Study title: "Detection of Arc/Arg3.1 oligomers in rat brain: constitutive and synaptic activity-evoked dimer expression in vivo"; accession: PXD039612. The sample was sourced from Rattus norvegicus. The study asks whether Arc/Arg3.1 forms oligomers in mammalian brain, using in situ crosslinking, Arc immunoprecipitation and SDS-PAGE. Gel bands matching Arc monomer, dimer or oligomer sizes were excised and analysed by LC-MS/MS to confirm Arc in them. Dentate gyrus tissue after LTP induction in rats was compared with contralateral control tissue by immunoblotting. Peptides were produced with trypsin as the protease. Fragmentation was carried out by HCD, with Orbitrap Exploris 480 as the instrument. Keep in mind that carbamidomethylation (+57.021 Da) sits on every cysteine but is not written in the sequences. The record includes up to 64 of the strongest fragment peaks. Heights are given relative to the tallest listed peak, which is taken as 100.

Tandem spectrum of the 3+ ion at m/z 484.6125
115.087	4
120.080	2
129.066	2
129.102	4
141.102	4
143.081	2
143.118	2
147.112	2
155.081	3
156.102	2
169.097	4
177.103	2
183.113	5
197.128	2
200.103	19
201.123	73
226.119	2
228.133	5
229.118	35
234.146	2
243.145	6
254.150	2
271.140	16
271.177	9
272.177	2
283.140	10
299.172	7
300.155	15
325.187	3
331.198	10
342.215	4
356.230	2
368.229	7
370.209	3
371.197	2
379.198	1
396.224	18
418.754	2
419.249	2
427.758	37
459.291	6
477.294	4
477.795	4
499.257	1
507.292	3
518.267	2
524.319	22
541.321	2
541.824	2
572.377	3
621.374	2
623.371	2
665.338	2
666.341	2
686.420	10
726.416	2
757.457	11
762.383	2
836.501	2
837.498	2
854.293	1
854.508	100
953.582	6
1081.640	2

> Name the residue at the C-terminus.
Lysine (K)

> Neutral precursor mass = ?
1450.816 Da = 3 × (m/z − 1.00728).

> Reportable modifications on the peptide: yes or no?
No, nothing to report.

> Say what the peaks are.
147.112 (y1), 234.146 (y2), 331.198 (y3), 459.291 (y4), 572.377 (y5), 686.420 (y6), 757.457 (y7), 854.508 (y8), 427.758 (y8 2+), 953.582 (y9), 477.294 (y9 2+), 1081.640 (y11), 541.321 (y11 2+), 229.118 (b2), 300.155 (b3), 371.197 (b4), 499.257 (b6), 129.102 (y1-H2O), 836.501 (y8-H2O), 418.754 (y8-H2O 2+), 419.249 (y8-NH3 2+), 201.123 (a2), 726.416 (precursor 2+), 115.087 (int AA-CO), 129.066 (int AG), 141.102 (int PA-CO), 143.081 (int AA), 169.097 (int PA), 197.128 (int VP), 200.103 (int AAG), 228.133 (int NL), 271.140 (int AAGA), 283.140 (int PAN), 299.172 (int ANL), 325.187 (int GAVP), 356.230 (int NLK), 396.224 (int PANL), 524.319 (int PANLK), 621.374 (int PANLKP), 477.795 (y9 2+ isotope), 541.824 (y11 2+ isotope)

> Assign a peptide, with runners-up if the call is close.
#1 DLAAGAVPANLKPSK [99%]

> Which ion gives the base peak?
m/z 854.508 is due to y8, that is, the last 8 residues (PANLKPSK), charge 1+.